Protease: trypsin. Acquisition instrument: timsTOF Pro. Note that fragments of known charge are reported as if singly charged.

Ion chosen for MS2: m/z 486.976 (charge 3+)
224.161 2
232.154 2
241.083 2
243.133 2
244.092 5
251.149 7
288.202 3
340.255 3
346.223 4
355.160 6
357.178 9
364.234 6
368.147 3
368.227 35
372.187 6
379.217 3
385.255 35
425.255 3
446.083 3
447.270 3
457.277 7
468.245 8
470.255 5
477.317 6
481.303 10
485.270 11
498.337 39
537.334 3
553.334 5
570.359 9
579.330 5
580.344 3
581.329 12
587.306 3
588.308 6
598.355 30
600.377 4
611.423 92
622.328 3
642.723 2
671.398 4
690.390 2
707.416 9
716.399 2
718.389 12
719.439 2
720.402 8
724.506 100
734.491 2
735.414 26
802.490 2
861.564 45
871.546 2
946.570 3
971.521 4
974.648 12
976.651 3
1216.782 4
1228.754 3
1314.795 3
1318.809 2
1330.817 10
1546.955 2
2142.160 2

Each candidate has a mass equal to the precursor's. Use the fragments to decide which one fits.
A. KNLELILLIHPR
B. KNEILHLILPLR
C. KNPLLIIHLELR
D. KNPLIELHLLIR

It is B, KNEILHLILPLR. Matched b and y ions: 6 for A, 13 for B, 3 for C and 3 for D.

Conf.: 99%
Ions assigned:
int EI: 243.133
int NE: 244.092
int LH: 251.149
y2: 288.202
b3-NH3: 355.160
int NEI: 357.178
int ILH: 364.234
y3-NH3: 368.227
b3: 372.187
y3: 385.255
a4: 457.277
b4-NH3: 468.245
int ILHL: 477.317
b4: 485.270
y4: 498.337
a5: 570.359
b5-H2O: 580.344
b5-NH3: 581.329
b5: 598.355
y10-NH3 2+: 600.377
y5: 611.423
a6: 707.416
b6-NH3: 718.389
y6: 724.506
b6: 735.414
y7: 861.564
y8: 974.648
y10: 1216.782
y11: 1330.817